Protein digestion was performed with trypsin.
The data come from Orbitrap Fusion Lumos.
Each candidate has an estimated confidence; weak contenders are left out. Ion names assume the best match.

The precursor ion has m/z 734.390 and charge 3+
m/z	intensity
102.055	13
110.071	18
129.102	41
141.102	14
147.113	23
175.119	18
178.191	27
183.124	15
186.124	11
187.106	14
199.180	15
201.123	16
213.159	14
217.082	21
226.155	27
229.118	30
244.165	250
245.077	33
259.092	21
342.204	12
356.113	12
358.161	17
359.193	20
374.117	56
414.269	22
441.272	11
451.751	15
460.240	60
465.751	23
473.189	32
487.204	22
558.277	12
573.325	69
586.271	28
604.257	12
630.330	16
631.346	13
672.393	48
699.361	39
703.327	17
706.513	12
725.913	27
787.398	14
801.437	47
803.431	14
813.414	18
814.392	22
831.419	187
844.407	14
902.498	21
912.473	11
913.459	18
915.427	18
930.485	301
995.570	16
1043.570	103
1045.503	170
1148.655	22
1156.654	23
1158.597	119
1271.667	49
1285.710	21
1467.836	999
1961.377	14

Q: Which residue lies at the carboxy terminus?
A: Lysine (K)

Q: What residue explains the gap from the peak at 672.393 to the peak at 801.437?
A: The interval measures 129.044 and matches glutamate (E), residue mass 129.043.

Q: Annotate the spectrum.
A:
- b9, 930.485
- y2, 244.165
- b8, 831.419
- y9, 1045.503
- y10, 1158.597
- b10, 1043.570
- y5, 573.325
- y4, 460.240
- int. DEE, 374.117
- b12, 1271.667
- y6, 672.393
- y7, 801.437
- y1-H2O, 129.102
- b7-H2O, 699.361
- int. DE, 245.077
- int. DEEV, 473.189
- int. LD, 229.118
- y2-H2O, 226.155
- b9 2+, 465.751
- y1, 147.113
- b11, 1156.654
- b8-NH3, 814.392
- b4, 414.269
- int. LDEE, 487.204
- int. EE, 259.092
- a9, 902.498
- int. SE, 217.082
- y3, 359.193
- b8-H2O, 813.414
- b9-NH3, 913.459
- int. LDE, 358.161
- int. LD-CO, 201.123
- int. VS, 187.106
- int. VL, 213.159
- imm. E, 102.055
- int. LLD, 342.204
- b9-H2O, 912.473
- int. VLLD, 441.272

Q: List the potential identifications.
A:
#1 KVSVSESNVLLDEEVLTDPK, almost certain

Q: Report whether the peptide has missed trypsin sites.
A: It contains 1, located after K1.

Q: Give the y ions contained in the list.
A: y1, y2, y3, y4, y5, y6, y7, y9 and y10.

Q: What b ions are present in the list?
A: b4, b8, b9, b10, b11 and b12.

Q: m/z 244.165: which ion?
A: m/z 244.165 is assigned as y2, that is, the last 2 residues (PK), charge 1+.